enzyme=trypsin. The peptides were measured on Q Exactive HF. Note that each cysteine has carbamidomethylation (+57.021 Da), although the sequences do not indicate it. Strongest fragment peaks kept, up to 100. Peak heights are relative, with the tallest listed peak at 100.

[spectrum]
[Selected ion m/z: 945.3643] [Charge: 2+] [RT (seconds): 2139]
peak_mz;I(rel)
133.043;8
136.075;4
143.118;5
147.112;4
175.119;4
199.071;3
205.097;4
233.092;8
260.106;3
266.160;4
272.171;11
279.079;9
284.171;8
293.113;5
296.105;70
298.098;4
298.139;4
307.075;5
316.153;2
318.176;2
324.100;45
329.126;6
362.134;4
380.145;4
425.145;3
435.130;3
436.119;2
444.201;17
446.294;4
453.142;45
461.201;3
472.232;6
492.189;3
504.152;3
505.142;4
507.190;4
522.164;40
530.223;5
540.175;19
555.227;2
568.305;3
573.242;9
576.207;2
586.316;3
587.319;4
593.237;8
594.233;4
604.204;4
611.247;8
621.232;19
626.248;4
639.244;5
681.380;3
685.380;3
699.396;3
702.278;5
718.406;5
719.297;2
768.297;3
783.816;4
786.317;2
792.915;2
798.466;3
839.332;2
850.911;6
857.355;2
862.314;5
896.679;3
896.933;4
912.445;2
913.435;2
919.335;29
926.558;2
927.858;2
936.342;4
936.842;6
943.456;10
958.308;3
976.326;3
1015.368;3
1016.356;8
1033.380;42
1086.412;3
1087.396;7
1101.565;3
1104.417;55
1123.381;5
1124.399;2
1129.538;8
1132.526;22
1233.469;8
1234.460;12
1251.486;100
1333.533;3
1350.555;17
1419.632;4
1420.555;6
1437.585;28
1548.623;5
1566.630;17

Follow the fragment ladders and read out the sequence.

The precursor ion at m/z 945.3643 carries charge 2+, so its neutral mass is 1888.714 Da.

y series, C-terminal end first, starting from the mass of water plus a proton (19.018):
y1 147.112: +128.094 = K
y2 284.171: +137.059 = H
y3 444.201: +160.030 = C(+57.02)
y4 573.242: +129.041 = E
y6 862.314: +289.072 = possibly C(+57.02) + E
y7 919.335: +57.021 = G
y8 1033.380: +114.045 = N
y9 1104.417: +71.037 = A
y10 1251.486: +147.069 = F
y11 1350.555: +99.069 = V
y12 1437.585: +87.030 = S
y13 1566.630: +129.045 = E
Step from the last y ion to MH+: 323.09 = possibly C(+57.02) + Y

We read the b series from the N-terminus, starting from a proton (1.007):
b2 324.100: +323.093 = possibly C(+57.02) + Y
b3 453.142: +129.042 = E
b4 540.175: +87.033 = S
b5 639.244: +99.069 = V
b6 786.317: +147.073 = F
b7 857.355: +71.038 = A

From these steps alone: {323.093}ESVFANG{289.072}ECHK.

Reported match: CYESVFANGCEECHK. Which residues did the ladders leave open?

C(cam)Y accounts for the 323.093 gap (calc. 323.094).
C(cam)E accounts for the 289.072 gap (calc. 289.073).
Its calculated mass is 1888.718 Da, and the precursor gives 1888.714.

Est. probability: 0.99
Peaks accounted for:
133.04	a1
136.08	immonium Y
147.11	y1
266.16	y2-H2O
284.17	y2
293.11	int. YE
296.11	a2
298.10	int. CH
324.10	b2
362.13	int. YES-H2O
380.15	int. YES
425.15	a3
435.13	b3-H2O
444.20	y3
453.14	b3
522.16	b4-H2O
540.18	b4
555.23	y4-H2O
573.24	y4
611.25	a5
621.23	b5-H2O
626.25	y10^2+
639.24	b5
719.30	y12^2+
768.30	b6-H2O
783.82	y13^2+
786.32	b6
839.33	b7-H2O
857.36	b7
862.31	y6
919.34	y7
936.84	parent-NH3^2+
1015.37	y8-H2O
1016.36	y8-NH3
1033.38	y8
1086.41	y9-H2O
1087.40	y9-NH3
1104.42	y9
1233.47	y10-H2O
1234.46	y10-NH3
1251.49	y10
1333.53	y11-NH3
1350.56	y11
1420.56	y12-NH3
1437.59	y12
1548.62	y13-H2O
1566.63	y13